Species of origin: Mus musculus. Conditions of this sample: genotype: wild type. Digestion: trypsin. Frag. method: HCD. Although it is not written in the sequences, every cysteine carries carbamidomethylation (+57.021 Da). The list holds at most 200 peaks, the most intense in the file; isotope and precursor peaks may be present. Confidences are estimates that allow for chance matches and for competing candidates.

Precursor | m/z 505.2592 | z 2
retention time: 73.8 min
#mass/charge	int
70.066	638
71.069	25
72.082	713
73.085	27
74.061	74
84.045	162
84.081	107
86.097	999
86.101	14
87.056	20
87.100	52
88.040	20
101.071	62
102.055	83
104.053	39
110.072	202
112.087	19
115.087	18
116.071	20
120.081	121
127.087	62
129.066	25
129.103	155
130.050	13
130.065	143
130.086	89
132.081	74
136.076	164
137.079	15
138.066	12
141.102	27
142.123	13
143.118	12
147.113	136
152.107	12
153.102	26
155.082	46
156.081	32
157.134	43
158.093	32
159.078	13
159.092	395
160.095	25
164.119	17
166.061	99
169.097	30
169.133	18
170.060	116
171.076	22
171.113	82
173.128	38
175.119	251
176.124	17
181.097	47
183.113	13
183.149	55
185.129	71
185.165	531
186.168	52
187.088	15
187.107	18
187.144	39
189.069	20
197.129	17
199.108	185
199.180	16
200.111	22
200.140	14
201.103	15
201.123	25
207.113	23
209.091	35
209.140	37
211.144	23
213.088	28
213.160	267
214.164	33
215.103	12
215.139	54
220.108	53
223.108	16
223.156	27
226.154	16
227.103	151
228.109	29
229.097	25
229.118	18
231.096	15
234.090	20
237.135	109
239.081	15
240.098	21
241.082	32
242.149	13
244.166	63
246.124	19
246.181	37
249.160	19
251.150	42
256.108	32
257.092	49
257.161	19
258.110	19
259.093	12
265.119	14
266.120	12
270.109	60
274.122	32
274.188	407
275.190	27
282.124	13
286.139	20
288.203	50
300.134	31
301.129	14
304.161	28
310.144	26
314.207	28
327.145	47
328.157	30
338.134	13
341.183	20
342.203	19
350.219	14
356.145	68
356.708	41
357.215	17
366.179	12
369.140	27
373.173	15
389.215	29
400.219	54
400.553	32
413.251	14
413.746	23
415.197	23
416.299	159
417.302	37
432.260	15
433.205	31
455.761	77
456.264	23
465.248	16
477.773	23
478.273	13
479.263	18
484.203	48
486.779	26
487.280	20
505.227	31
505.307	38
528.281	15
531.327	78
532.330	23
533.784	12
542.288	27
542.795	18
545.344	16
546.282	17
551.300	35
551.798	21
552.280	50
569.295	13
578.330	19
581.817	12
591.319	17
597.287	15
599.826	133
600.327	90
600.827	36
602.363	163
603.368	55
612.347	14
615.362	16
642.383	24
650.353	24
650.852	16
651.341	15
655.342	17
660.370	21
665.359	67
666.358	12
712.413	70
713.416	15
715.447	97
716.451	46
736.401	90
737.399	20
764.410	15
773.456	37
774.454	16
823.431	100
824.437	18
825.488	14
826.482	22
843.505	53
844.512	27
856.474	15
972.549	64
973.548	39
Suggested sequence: WSALYDVR, confident, 99%
Modifications: none | Theoretical neutral mass: 1008.5029 Da | Error: +1.0 ppm | Explained intensity: 31% | Bonds covered: 7 of 7 | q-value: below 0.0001 | From protein: Ubiquitin-conjugating enzyme E2 C (Ube2c, Q9D1C1)
Explained peaks: 175.119 = y1 | 274.188 = y2 | 389.215 = y3 | 552.280 = y4 | 665.359 = y5 | 736.401 = y6 | 823.431 = y7 | 274.122 = b2 | 158.093 = y1-NH3 | 257.161 = y2-NH3 | 256.108 = b2-H2O | 327.145 = b3-H2O | 246.124 = a2 | 72.082 = immonium V | 86.097 = immonium L/I | 88.040 = immonium D | 112.087 = immonium R-NH3 | 136.076 = immonium Y | 159.092 = immonium W | 73.085 = immonium V M+1 | 87.100 = immonium L/I M+1 | 137.079 = immonium Y M+1 | 160.095 = immonium W M+1 | 176.124 = y1 M+1 | 275.190 = y2 M+1 | 666.358 = y5 M+1 | 737.399 = y6 M+1 | 824.437 = y7 M+1
Probable second peptide in the scan: VLTPEEQLADKLR, 3+, precursor 504.62. Ions: 213.160 = b2 | 288.203 = y2 | 314.207 = b3 | 416.299 = y3 | 531.327 = y4 | 602.363 = y5 | 715.447 = y6 | 843.505 = y7 | 972.549 = y8